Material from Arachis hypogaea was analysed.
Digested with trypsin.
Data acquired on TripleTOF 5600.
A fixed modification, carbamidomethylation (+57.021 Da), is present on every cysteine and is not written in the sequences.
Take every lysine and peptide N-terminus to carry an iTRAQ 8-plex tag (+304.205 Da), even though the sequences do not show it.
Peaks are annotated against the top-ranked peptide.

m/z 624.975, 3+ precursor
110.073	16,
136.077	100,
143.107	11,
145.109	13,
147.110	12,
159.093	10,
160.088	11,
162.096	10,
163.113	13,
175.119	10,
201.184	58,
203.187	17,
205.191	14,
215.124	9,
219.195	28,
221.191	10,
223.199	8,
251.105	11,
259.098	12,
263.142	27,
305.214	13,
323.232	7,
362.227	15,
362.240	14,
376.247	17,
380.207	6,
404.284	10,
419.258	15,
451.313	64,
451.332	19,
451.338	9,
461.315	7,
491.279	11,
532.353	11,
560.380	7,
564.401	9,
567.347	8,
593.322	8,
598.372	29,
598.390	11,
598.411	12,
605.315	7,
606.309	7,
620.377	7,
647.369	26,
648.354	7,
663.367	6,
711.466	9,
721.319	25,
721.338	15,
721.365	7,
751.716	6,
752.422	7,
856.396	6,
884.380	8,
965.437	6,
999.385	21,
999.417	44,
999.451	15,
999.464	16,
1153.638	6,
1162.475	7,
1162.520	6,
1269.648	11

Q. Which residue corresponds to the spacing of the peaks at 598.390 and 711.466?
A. The gap comes to 113.076. The residue that fits is leucine or isoleucine (L/I), residue mass 113.084.

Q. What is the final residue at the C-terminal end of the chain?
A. K, that is, lysine.

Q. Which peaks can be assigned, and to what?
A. 451.313 is y_1 +K | 598.390 is y_2 +F | 711.466 is y_3 +L | 376.247 is b_1 +A | 491.279 is b_2 +D | 606.309 is b_3 +D | 721.338 is b_4 +D | 884.380 is b_5 +Y | 999.417 is b_6 +D | 1162.475 is b_7 +Y | 856.396 is a_5 | 136.077 is imm Y

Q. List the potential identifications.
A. ADDDYDYLFK, probability 0.99